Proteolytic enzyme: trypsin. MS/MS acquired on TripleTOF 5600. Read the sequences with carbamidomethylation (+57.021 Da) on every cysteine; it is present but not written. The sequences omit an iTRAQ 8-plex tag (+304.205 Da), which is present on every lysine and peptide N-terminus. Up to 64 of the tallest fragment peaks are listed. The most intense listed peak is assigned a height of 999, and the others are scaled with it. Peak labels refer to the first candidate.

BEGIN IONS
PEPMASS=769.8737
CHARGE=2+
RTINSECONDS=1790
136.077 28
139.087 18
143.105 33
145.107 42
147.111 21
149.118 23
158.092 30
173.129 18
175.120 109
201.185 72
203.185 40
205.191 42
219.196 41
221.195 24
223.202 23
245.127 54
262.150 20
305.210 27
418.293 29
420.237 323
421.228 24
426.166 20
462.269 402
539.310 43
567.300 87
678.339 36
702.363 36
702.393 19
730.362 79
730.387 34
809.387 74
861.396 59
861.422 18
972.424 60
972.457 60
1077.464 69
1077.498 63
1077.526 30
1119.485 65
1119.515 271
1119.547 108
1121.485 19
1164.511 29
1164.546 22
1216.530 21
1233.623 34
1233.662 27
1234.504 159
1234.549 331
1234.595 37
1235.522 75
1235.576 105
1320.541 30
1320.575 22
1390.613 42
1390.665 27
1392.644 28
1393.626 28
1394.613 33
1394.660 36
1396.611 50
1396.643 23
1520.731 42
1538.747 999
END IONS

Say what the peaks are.
| m/z | ion |
|---|---|
| 1538.747 | precursor+ |
| 462.269 | y4+ |
| 420.237 | b1+ |
| 1119.515 | y9+ |
| 175.120 | y1+ |
| 567.300 | b2+ |
| 730.362 | b3+ |
| 809.387 | y7+ |
| 1077.498 | b6+ |
| 972.457 | y8+ |
| 245.127 | y2-NH3+ |
| 539.310 | a2+ |
| 678.339 | y6+ |
| 702.363 | a3+ |
| 158.092 | y1-NH3+ |
| 1164.511 | b7+ |
| 136.077 | imm(Y) |
| 262.150 | y2+ |
| 861.422 | b4+ |

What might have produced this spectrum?
1. DFYMTDSISR (confidence 99%)